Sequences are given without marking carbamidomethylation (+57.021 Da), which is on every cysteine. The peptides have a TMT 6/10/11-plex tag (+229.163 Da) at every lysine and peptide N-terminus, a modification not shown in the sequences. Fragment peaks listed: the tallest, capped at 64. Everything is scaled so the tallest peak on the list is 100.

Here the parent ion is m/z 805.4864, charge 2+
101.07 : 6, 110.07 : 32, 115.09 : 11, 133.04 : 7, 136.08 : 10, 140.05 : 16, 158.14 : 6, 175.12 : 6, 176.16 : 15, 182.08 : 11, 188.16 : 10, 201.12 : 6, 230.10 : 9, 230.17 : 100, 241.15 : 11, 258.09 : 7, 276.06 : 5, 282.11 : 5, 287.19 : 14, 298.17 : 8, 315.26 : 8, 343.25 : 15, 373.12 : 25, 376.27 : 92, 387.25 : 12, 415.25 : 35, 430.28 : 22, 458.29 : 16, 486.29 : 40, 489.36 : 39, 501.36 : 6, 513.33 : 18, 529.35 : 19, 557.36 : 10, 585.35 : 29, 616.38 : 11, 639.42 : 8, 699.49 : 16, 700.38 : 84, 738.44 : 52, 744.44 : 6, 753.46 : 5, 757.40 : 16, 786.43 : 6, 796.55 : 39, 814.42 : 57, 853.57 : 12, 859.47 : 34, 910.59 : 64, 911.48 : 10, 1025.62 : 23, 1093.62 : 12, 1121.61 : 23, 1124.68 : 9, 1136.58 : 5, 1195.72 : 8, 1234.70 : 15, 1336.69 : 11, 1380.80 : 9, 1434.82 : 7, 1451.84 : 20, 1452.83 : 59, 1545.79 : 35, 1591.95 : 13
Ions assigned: y1 +K 376.27; y2 +I 489.36; y4 +PI 699.49; y5 +P 796.55; y6 +G 853.57; y7 +G 910.59; y8 +D 1025.62; y9 +V 1124.68; y10 +A 1195.72; b1 +G 287.19; b2 +Q 415.25; b3 +A 486.29; b4 +V 585.35; b5 +D 700.38; b6 +G 757.40; b7 +G 814.42; b8 +P 911.48; b10 +PI 1121.61; b11 +I 1234.70; a2 387.25; a3 458.29; a4 557.36; a7 786.43; a10 1093.62; immonium Q 101.07; cleaved tag 230.17
Ranking:
* GQAVDGGPPIIK (confidence 99%)
Formula: C67[13C]8H126N16[15N]2O20 | Theoretical neutral mass: 1608.9605 Da | Precursor error: -1.4 ppm | Explained intensity: 59% | Bonds covered: 10 of 11 | From protein: F5/8 type C domain-containing protein (NEMVEDRAFT_v1g240756, A7RUB8) | Location: 533-544 | Species: Nematostella vectensis | Measured neutral mass: 1608.958 Da

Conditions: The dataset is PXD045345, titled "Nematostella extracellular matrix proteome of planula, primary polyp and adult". Sampled organism(s): Nematostella vectensis. The peptides come from proteins digested with trypsin. Instrument for these spectra: Q Exactive.